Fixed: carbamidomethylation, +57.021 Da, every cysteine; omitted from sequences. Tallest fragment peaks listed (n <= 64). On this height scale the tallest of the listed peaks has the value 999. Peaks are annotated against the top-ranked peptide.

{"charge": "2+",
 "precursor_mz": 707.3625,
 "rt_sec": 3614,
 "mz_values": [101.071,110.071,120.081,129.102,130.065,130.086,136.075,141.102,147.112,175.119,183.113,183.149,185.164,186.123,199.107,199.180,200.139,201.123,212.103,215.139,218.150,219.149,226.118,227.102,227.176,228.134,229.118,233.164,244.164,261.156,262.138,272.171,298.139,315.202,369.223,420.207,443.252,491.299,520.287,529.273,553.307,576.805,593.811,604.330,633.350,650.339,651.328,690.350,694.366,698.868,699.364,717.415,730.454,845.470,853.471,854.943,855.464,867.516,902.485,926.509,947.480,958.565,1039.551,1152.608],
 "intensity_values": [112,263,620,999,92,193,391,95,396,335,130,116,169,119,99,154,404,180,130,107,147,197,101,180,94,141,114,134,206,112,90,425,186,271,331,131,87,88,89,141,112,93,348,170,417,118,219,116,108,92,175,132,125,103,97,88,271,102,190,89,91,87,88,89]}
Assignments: y1 +K (147.11); y2 +A (218.15); y4 +SD (420.21); y6 +AI (604.33); y7 +I (717.42); y8 +Q (845.47); y9 +L (958.57); y12++ +PDE (650.34); b2 +NP (212.10); y1-H2O (129.10); y1-NH3 (130.09); y2-H2O (200.14); y2-NH3 (201.12); imm. Q (101.07)
Proposed sequence: NPDELQIAISDAK
Estimated probability: 0.99
PTMs: none
Chemical formula: C60H100N16O23
Calculated mass: 1412.7147 Da
Precursor mass error: -3.0 ppm
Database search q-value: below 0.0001

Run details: Material from Nasonia vitripennis was analysed. Enzymatic digestion was performed using trypsin. Instrument = Q Exactive HF.